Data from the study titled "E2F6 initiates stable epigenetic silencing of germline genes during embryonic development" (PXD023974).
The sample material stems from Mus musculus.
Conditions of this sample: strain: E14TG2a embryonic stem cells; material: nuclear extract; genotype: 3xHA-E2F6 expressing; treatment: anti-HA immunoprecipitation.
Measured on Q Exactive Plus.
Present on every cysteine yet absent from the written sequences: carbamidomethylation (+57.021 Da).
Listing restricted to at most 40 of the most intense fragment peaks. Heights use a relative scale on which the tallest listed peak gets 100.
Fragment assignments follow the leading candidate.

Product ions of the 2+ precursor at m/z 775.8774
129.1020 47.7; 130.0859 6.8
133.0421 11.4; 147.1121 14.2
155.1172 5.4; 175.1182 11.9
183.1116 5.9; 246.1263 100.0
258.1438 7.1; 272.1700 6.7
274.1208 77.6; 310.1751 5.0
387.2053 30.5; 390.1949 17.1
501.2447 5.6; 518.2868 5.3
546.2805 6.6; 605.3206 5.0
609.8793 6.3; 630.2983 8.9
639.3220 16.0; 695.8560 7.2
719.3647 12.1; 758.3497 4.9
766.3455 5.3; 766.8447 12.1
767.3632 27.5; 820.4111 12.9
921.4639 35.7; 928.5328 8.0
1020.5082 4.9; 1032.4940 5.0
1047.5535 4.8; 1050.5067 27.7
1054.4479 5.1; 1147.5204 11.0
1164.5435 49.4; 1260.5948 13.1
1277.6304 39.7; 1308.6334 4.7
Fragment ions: 147.1121 [y1]; 390.1949 [y3]; 518.2868 [y4]; 605.3206 [y5]; 719.3647 [y6]; 820.4111 [y7]; 921.4639 [y8]; 1050.5067 [y9]; 1164.5435 [y10]; 1277.6304 [y11]; 639.3220 [y11^2+]; 695.8560 [y12^2+]; 274.1208 [b2]; 387.2053 [b3]; 501.2447 [b4]; 630.2983 [b5]; 129.1020 [y1-H2O]; 130.0859 [y1-NH3]; 258.1438 [y2-H2O]; 1032.4940 [y9-H2O]; 1147.5204 [y10-NH3]; 1260.5948 [y11-NH3]; 133.0421 [a1]; 246.1263 [a2]; 767.3632 [parent-NH3^2+]
Candidate peptides: {"CLLNETTNSKNEK": "99%"}
PTMs: only the fixed ones
Monoisotopic mass: 1549.7406 Da
Precursor error: -0.2 ppm
Protein match: DNA-directed RNA polymerase I subunit RPA1 (Polr1a, O35134)
Protein positions: 1559-1571
Species: Mus musculus